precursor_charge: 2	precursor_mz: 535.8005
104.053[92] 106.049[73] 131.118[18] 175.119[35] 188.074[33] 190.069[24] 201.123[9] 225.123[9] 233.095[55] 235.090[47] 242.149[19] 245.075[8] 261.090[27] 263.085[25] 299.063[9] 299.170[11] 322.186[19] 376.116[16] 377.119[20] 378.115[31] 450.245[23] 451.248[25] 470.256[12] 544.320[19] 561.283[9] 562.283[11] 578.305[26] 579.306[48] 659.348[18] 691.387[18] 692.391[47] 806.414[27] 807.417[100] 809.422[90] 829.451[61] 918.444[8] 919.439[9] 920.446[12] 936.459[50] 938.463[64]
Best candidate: IQGLDGIQAR
Confidence: fairly confident, 90%
Alternatives: none found
Formula: C45H79N15O15 | Organism: Marchantia polymorpha | Precursor neutral mass: 1069.586 Da
Ions assigned: y1+ (175.119) | b2-NH3+ (225.123) | b2+ (242.149) | b3+ (299.170) | y9-H2O++ (470.256) | y5+ (544.320) | y6+ (659.348) | y8+ (829.451)

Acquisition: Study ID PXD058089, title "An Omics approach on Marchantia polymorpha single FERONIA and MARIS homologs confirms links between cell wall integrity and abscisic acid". The sample originates from Marchantia polymorpha. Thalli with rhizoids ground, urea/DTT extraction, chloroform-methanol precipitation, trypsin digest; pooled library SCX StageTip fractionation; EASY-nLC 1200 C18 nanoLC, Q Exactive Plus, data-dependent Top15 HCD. Sample conditions: run type: fraction series; material: thallus with rhizoids; pooled conditions: Tak-1, Tak-2, Mpfer-1, Mpmri-1; extract: strong cation exchange fractionation; fraction: SCX fraction 6. The peptides come from proteins digested with trypsin. These are HCD spectra acquired on Q Exactive Plus.